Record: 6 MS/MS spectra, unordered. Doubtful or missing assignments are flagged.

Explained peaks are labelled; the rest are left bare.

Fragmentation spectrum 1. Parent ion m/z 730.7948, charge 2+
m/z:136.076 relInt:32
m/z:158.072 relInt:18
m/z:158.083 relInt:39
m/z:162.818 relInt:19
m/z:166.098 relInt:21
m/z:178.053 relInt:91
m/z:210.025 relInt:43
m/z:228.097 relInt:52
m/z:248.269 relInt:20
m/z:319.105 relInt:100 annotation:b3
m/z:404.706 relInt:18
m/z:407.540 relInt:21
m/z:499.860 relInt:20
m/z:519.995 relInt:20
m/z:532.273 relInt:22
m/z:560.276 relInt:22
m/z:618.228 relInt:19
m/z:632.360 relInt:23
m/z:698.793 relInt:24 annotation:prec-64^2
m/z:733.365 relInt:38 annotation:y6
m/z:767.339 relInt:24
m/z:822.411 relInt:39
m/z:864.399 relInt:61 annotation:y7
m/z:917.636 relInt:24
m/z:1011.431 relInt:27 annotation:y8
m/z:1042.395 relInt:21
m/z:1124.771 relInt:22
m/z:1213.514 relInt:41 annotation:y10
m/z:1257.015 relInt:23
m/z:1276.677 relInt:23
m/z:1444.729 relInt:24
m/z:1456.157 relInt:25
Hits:
* SC(+57.02)AMM(+15.99)MGC(+57.02)VIER - good, 90%
PTMs: carbamidomethylation on C2, oxidation on M5 and carbamidomethylation on C8
Chemical formula: C55H97N17O19S5
Organism: Homo sapiens
Precursor neutral mass: 1459.575 Da

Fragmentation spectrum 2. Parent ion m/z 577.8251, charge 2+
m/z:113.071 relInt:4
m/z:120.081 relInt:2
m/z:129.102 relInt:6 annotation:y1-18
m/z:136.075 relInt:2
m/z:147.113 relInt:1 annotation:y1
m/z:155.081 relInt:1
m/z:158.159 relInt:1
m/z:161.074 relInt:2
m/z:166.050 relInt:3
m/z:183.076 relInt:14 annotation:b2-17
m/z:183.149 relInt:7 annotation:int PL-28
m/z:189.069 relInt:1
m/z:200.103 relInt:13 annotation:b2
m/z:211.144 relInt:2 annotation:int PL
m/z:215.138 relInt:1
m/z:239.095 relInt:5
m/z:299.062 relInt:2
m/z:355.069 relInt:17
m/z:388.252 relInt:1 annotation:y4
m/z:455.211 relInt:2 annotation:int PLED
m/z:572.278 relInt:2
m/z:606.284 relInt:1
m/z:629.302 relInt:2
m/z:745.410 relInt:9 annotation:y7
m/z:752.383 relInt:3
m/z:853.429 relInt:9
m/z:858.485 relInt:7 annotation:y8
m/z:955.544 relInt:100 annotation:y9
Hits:
* AQPLEDLAGLK - firm, 99%
PTMs: none
Chemical formula: C51H87N13O17
Organism: Homo sapiens
Precursor neutral mass: 1153.636 Da

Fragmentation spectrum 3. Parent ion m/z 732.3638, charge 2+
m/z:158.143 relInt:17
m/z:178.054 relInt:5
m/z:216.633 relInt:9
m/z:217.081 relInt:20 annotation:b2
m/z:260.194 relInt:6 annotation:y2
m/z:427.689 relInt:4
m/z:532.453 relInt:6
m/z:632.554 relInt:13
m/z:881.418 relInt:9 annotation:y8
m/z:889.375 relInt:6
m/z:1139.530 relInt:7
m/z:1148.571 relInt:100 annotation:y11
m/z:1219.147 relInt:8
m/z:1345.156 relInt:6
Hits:
* SEVPGIFC(+57.02)AGADLK - good, 90%
PTMs: carbamidomethylation on C8
Chemical formula: C64H102N16O21S
Organism: Homo sapiens
Precursor neutral mass: 1462.713 Da

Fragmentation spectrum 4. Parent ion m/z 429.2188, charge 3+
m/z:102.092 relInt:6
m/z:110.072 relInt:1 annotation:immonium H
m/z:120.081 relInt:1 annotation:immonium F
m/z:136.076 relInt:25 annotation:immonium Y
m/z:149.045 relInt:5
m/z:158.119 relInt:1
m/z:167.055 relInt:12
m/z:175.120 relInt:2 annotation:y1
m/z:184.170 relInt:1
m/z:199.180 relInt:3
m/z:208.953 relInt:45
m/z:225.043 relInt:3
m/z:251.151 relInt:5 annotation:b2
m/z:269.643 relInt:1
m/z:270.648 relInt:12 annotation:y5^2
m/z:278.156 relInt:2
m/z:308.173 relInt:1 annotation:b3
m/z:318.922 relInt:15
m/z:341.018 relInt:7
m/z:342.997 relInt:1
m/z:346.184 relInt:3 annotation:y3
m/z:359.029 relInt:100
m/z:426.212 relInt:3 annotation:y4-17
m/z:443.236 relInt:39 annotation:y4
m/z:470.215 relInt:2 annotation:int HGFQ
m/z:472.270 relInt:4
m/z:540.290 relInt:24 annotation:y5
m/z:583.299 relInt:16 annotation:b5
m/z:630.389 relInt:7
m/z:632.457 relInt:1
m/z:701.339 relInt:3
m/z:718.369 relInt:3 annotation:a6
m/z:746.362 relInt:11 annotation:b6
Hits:
* LHGFQYPPGNR - firm, 99%
PTMs: none
Chemical formula: C59H84N18O15
Organism: Homo sapiens
Precursor neutral mass: 1284.635 Da

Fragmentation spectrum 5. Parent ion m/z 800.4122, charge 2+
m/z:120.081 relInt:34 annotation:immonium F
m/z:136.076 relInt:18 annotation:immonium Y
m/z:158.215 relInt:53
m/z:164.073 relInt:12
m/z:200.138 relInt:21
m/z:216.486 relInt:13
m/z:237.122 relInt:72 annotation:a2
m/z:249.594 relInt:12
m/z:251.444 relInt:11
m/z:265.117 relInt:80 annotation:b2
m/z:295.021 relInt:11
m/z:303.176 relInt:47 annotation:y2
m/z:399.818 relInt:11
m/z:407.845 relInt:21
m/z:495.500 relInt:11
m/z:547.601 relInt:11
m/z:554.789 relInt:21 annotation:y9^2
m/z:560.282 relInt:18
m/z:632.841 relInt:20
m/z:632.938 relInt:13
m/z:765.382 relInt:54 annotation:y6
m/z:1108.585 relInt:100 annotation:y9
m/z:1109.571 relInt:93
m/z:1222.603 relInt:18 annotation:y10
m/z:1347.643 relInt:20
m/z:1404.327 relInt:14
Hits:
* TYINPFVSFLDQR - tentative, 45%
* TYINPFVSFIDQR - tentative, 45%
The I/L forms fit the peaks equally well.
Precursor neutral mass: 1598.810 Da

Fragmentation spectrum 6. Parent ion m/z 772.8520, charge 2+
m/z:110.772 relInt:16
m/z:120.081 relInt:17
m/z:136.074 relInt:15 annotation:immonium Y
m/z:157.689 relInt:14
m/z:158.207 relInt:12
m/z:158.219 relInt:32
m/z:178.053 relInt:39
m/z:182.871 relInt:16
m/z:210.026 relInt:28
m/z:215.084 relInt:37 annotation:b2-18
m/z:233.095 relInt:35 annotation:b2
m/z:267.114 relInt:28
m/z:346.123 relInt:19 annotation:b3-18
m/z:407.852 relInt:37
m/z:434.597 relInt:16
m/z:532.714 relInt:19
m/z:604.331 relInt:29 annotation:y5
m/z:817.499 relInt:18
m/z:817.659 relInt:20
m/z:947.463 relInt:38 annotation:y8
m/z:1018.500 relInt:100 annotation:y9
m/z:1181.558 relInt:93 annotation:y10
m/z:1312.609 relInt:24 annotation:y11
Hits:
* MTMYADEVESQLK - good, 90%
PTMs: none
Chemical formula: C65H105N15O24S2
Organism: Homo sapiens
Precursor neutral mass: 1543.689 Da

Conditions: The sample is from Homo sapiens. Digest: trypsin. MS/MS acquired on Q Exactive. Peaks come from MaxQuant's processed lists, in which most multiply charged fragments are given as 1+.